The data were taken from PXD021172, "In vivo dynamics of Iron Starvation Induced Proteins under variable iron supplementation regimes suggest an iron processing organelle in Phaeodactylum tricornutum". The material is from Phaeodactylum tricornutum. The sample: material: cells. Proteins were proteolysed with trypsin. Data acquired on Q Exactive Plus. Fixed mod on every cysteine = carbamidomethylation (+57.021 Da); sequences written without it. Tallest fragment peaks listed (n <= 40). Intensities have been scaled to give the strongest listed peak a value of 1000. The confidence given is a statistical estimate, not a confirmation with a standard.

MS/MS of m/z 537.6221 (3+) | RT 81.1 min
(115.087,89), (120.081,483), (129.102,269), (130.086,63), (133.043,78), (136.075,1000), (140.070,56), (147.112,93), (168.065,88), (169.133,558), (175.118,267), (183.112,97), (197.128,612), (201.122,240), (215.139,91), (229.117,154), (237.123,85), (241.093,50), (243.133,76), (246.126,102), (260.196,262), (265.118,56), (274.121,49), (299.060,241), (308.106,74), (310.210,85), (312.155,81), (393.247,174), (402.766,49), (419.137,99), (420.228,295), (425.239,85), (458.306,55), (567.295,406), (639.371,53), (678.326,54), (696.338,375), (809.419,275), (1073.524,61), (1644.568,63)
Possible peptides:
* LDPVITYLEFCLK	99%
Chemical formula: C76H119N15O21S; Mass error: +1.2 ppm; Bond coverage: 10 of 12; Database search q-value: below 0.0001; Organism: Phaeodactylum tricornutum
Annotated peaks:
* 120.081 = Imm-F
* 129.102 = y1-18
* 130.086 = y1-17
* 133.043 = Imm-C(cam)
* 136.075 = Imm-Y
* 147.112 = y1
* 169.133 = PV-28 internal
* 197.128 = PV internal
* 201.122 = a2
* 215.139 = IT internal
* 229.117 = b2
* 237.123 = TY-28 internal
* 243.133 = LE internal
* 246.126 = CL-28 internal
* 260.196 = y2
* 265.118 = TY internal
* 274.121 = CL internal
* 308.106 = FC internal
* 310.210 = PVI internal
* 312.155 = DPV internal
* 420.228 = y3
* 425.239 = b4
* 567.295 = y4
* 639.371 = b6
* 678.326 = y5-18
* 696.338 = y5
* 809.419 = y6
* 1073.524 = y8